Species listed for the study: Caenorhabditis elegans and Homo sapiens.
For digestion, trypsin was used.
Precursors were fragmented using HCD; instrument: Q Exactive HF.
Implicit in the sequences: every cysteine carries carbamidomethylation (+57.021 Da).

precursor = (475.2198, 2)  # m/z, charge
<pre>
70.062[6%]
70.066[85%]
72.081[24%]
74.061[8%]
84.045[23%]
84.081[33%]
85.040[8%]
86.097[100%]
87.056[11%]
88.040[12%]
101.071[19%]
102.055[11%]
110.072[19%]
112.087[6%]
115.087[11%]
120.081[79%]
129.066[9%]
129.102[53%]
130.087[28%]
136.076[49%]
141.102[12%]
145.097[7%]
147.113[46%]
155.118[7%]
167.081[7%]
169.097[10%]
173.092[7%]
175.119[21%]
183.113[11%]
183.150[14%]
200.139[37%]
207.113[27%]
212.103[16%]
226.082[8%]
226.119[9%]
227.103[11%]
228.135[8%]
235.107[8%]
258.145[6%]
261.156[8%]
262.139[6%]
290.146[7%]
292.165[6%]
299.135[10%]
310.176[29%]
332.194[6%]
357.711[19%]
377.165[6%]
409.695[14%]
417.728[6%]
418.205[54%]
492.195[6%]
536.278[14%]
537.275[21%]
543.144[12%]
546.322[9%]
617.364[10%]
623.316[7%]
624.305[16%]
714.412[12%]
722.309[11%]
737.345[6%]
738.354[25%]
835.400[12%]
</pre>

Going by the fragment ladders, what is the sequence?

Precursor m/z 475.2198 at 2+ works out to 948.425 Da neutral mass.

We read the y series from the C-terminus, starting from water plus a proton (19.018):
y1 147.113: +128.095 = K
y2 262.139: +115.026 = D
y3 377.165: +115.026 = D
y4 492.195: +115.030 = D
y6 722.309: +230.114 = possibly M + V
y7 835.400: +113.091 = L/I
From the end of the y ladder to the whole peptide (MH+): 114.03 = N

Together the steps give NL[230.114 Da]DDDK, with each open stretch written as its mass. I and L are not distinguished.

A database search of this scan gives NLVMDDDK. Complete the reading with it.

The gap of 230.114 is VM, calculated 230.109.
Calculated mass 948.422 Da; observed 948.425 Da.

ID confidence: firm
Peak identities: 72.081 is immonium V; 84.081 is immonium K-NH3; 86.097 is immonium L/I; 87.056 is a1; 88.040 is immonium D; 129.102 is y1-H2O; 130.087 is y1-NH3; 147.113 is y1; 200.139 is a2; 228.135 is b2; 262.139 is y2; 310.176 is b3-NH3; 377.165 is y3; 418.205 is y7 2+; 492.195 is y4; 722.309 is y6; 835.400 is y7